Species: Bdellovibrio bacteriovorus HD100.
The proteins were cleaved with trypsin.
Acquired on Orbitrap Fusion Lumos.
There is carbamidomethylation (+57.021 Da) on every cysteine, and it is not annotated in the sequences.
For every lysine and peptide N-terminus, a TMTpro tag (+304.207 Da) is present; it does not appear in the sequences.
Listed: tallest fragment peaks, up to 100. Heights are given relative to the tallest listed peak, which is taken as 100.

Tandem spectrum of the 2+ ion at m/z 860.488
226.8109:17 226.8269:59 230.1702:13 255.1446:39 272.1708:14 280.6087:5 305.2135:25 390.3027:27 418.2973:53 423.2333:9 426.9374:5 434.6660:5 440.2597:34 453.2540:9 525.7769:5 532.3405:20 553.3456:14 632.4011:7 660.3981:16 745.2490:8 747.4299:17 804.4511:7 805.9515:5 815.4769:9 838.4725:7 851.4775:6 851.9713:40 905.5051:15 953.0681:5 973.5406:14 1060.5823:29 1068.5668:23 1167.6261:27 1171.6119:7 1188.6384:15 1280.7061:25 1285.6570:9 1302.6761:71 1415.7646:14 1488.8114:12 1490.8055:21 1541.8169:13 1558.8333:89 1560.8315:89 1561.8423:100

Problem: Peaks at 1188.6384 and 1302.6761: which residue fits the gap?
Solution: The observed gap, 114.0377, agrees with the residue mass of asparagine (N), 114.0429.

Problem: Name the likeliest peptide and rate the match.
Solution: INQSGTYVLPAPR, 99%

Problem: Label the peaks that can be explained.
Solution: y2 (272.1708), y4 (440.2597), y5 (553.3456), y7 (815.4769), y9 (973.5406), y10 (1060.5823), y11 (1188.6384), y12 (1302.6761), b1 (418.2973), b2 (532.3405), b3 (660.3981), b4 (747.4299), b5 (804.4511), b6 (905.5051), b7 (1068.5668), b8 (1167.6261), b9 (1280.7061), y2-NH3 (255.1446), y4-NH3 (423.2333), y11-NH3 (1171.6119), y12-NH3 (1285.6570), a1 (390.3027), a3 (632.4011), p-H2O(2+) (851.4775), p-NH3(2+) (851.9713), intact tag (305.2135)

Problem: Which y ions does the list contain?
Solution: y2, y4, y5, y7, y9, y10, y11 and y12.

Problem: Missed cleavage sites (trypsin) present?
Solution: The peptide contains none.